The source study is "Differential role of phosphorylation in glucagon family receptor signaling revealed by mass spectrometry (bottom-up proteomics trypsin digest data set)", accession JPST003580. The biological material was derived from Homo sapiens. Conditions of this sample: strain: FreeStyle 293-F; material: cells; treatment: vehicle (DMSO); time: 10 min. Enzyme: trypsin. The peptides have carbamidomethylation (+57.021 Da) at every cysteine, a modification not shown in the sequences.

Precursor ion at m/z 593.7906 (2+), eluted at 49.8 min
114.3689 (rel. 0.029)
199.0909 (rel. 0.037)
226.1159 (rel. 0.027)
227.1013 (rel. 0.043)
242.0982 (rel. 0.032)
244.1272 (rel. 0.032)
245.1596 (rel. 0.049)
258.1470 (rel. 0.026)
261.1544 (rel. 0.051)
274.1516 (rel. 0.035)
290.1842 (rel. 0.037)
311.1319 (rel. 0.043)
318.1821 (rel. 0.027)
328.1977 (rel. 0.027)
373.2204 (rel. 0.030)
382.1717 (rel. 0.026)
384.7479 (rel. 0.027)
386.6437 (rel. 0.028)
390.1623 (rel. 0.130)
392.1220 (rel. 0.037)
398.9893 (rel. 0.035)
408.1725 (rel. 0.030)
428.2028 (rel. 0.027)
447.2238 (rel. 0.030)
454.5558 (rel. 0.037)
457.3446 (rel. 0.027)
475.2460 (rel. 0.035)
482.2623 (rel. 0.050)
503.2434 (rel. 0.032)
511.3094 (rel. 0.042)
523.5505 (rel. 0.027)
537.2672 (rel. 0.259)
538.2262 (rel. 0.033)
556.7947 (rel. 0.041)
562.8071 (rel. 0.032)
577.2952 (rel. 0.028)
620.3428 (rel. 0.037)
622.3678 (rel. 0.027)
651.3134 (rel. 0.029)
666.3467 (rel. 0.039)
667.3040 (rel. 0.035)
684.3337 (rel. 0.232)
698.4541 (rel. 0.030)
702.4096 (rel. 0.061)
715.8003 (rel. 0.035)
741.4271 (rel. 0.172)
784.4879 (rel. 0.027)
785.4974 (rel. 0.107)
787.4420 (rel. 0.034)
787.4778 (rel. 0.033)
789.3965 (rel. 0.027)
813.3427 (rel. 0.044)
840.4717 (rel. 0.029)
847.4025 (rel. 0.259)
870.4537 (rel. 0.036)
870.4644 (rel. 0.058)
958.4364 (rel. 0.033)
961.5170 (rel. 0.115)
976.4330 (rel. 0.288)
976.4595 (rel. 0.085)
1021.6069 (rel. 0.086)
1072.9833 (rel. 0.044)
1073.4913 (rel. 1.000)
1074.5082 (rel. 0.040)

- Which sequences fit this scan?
  LPEYFFENK (99%)

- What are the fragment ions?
  261.1544 y2; 537.2672 y4; 684.3337 y5; 847.4025 y6; 976.4330 y7; 1073.4913 y8; 503.2434 b4; 244.1272 y2-NH3; 667.3040 y5-NH3; 958.4364 y7-H2O; 227.1013 PE internal; 390.1623 PEY internal; 538.2262 FFEN internal; 813.3427 PEYFFE internal

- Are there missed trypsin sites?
  No missed cleavages.